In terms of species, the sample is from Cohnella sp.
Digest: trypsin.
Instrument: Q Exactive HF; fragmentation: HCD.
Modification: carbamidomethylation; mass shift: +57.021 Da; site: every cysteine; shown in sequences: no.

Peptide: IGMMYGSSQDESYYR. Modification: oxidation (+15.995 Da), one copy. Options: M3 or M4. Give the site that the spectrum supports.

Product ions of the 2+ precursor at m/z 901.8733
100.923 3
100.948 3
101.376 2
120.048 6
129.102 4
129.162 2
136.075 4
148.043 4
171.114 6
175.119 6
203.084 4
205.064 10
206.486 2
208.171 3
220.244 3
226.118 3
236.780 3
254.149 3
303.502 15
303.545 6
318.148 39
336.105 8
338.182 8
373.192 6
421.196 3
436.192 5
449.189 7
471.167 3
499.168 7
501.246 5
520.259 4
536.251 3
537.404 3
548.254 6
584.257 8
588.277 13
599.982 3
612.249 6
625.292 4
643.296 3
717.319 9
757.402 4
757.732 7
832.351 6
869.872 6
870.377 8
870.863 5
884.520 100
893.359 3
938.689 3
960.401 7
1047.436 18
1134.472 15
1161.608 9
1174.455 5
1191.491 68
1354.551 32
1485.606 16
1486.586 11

The site turns out to be M3: IGM[Oxidation]MYGSSQDESYYR. Ion(s) b3 at 318.148 and y12 at 1485.606: match for M3, no match for M4.

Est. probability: 0.99
Ion assignments:
Y immonium 136.08
b2 171.11
y1 175.12
int(GM[Oxidation]) 205.06
b3-CH4SO 254.15
b3 318.15
int(GM[Oxidation]M) 336.11
y2 338.18
a4 421.20
b4 449.19
int(GM[Oxidation]MY) 499.17
y3 501.25
b5-CH4SO 548.25
a5 584.26
y4 588.28
b5 612.25
y5 717.32
y6 832.35
p-CH4SO++ 869.87
p-CH4SO++ M+1 870.38
p-NH3++ 893.36
y7 960.40
y8 1047.44
y9 1134.47
y10-NH3 1174.46
y10 1191.49
y11 1354.55
y12 1485.61